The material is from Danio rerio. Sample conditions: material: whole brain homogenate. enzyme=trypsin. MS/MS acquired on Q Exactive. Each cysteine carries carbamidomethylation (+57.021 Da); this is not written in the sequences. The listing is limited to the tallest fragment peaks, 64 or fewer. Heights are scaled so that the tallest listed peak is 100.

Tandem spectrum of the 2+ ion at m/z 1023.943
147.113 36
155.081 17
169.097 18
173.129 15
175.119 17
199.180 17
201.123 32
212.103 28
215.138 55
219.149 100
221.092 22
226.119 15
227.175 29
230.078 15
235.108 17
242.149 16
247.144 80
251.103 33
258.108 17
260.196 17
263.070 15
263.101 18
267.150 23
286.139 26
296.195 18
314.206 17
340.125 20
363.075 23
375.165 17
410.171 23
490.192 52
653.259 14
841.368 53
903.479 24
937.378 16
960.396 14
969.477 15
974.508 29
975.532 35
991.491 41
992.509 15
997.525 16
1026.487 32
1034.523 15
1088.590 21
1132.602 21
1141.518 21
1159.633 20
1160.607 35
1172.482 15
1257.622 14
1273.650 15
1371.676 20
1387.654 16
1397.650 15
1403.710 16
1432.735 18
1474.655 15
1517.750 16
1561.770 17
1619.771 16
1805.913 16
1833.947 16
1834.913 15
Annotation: 841.37 y(7) | 969.48 y(8) +K | 1026.49 y(9) +G | 1141.52 y(10) +D | 247.14 b(2) +VF | 1474.66 y(13)-CH4SO | 219.15 a(2)
Best candidate: VFFDSYM(ox)DGKPNYDYGL [fairly confident, 90%]
Mods: oxidation on M7 | Intensity explained: 21% | Bonds covered: 5 of 16 | Precursor neutral mass: 2045.871 Da